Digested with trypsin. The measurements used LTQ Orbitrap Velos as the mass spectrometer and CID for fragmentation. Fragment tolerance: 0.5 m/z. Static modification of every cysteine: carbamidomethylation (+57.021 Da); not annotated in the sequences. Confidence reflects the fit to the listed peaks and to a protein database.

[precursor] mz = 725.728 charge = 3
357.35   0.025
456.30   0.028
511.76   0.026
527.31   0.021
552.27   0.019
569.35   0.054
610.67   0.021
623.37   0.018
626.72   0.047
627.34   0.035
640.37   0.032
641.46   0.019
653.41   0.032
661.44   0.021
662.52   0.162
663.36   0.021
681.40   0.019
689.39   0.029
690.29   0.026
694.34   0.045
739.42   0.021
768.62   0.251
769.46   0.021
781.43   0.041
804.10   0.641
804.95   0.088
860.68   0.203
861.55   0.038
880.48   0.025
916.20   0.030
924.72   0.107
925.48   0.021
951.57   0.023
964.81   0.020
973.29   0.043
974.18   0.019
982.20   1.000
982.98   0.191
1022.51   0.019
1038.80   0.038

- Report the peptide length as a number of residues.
  It contains 20 residues.

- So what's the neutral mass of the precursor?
  Using (m/z − 1.00728) × 3, the mass is 2174.162 Da.

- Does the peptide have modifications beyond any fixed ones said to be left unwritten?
  None.

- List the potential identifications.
  VIDQLAVIADDAAVQHLLDR
Assignment confidence: 99%

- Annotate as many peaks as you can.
  b4 = 456.30; b6 = 640.37; y5 = 653.41; y12^2 = 662.52; b7 = 739.42; y14^2 = 768.62; y6 = 781.43; y15^2 = 804.10; y16^2 = 860.68; y7 = 880.48; y17^2 = 924.72; y8 = 951.57; y18^2 = 982.20

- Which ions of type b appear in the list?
  b4, b6 and b7.

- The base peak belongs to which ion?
  m/z: 982.20 | Ion: y18^2 | Description: the last 18 residues (DQLAVIADDAAVQHLLDR), charge 2+

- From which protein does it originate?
  Glycosyl transferase, WecB/TagA/CpsF family (PP_3141, Q88I60), residues 11 to 30.

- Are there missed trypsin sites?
  It has none.